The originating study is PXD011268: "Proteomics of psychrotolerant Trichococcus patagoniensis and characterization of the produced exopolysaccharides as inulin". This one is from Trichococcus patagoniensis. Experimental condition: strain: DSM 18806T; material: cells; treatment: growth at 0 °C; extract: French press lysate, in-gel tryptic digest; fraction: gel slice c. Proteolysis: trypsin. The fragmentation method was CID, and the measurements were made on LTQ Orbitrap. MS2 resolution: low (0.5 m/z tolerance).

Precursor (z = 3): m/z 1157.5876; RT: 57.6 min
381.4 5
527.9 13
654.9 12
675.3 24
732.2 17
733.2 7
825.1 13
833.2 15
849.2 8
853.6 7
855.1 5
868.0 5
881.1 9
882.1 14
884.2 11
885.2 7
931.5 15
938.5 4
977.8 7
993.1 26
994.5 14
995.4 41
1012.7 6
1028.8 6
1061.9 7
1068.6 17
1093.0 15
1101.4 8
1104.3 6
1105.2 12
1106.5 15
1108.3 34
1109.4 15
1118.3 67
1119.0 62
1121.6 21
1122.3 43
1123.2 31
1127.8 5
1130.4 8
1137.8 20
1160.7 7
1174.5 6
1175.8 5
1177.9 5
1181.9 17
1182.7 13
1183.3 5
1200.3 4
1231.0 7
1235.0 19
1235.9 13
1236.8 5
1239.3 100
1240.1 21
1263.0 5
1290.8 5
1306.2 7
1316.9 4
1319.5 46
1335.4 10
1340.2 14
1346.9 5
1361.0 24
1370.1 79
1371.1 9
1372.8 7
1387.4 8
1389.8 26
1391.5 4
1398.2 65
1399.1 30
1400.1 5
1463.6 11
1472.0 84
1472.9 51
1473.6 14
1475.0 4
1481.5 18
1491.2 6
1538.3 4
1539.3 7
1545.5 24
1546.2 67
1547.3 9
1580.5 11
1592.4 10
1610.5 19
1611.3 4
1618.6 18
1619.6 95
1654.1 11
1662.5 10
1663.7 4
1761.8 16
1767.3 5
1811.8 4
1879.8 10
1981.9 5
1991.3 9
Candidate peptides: {"VLSQRNPAELPWAELGVEFVLEC[Carbamidomethyl]TGFFM[Oxidation]SK": 0.99}
Modifications: carbamidomethylation on C23 and oxidation on M28 | Bond coverage: 18 of 29 | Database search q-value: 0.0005 | Precursor neutral mass: 3469.741 Da | Order not shown by the fragments: V1-L10, P11-W12, A13-E14
Peak labels:
ion	m/z
y4	527.9
y5	675.3
y6	732.2
y6 13C	733.2
y7	833.2
b8-NH3	849.2
y14(2+)	855.1
b16(2+)	881.1
y15(2+)	884.2
y16-H2O(2+) or b17(2+)	931.5
y8	993.1
b18(2+) or b9	995.4
b19(2+)	1068.6
y9-H2O	1104.3
y9-NH3	1105.2
b10	1108.3
b10 13C	1109.4
b20(2+)	1118.3
y9	1122.3
y9 13C	1123.2
y20(2+)	1181.9
b22(2+)	1239.3
b23(2+)	1319.5
b24-H2O(2+)	1361.0
b24(2+)	1370.1
b12	1391.5
b25(2+)	1398.2
b26(2+)	1472.0
y12	1481.5
b27(2+)	1546.2
y13-H2O	1592.4
y13	1610.5
y13 13C	1611.3
b28(2+)	1619.6
b29-NH3(2+) or b29-H2O(2+)	1654.1
b29(2+)	1662.5
b16	1761.8
y16	1879.8